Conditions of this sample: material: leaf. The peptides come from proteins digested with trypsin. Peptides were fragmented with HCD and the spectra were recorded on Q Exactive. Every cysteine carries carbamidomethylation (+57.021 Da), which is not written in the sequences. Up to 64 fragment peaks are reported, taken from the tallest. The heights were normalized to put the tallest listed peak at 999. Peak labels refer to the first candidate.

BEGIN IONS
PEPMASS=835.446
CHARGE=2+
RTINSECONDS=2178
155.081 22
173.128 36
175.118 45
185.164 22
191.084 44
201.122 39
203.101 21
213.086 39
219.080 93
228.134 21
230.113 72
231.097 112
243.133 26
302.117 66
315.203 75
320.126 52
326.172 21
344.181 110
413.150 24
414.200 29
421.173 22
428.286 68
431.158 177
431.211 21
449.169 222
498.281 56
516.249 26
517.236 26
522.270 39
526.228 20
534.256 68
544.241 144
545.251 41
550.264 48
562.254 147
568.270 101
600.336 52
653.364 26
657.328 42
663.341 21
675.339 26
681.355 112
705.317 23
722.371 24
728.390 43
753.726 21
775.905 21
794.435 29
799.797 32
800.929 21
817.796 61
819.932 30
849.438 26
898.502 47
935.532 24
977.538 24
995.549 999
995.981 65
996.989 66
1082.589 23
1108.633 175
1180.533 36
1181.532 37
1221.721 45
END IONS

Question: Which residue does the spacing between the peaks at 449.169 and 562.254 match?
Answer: The match is leucine or isoleucine (L/I): gap 113.085, residue mass 113.084.

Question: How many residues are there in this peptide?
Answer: A total of 16 residues.

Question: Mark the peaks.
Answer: 315.203 -> y3, 428.286 -> y4, 600.336 -> y6, 728.390 -> y7, 898.502 -> y9, 995.549 -> y10, 498.281 -> y10++, 1108.633 -> y11, 1221.721 -> y12, 219.080 -> b2, 320.126 -> b3, 449.169 -> b4, 562.254 -> b5, 675.339 -> b6, 201.122 -> y2-NH3, 977.538 -> y10-H2O, 302.117 -> b3-H2O, 431.158 -> b4-H2O, 544.241 -> b5-H2O, 657.328 -> b6-H2O, 191.084 -> a2, 421.173 -> a4, 534.256 -> a5, 155.081 -> internal PG, 203.101 -> internal TE-CO, 213.086 -> internal TE-H2O, 231.097 -> internal TE, 243.133 -> internal EI, 326.172 -> internal DLP, 344.181 -> internal TEI, 414.200 -> internal LQGD, 568.270 -> internal PGLQGD

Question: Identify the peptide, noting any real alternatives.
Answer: SMTEIIPGLQGDLPAK, high, 99%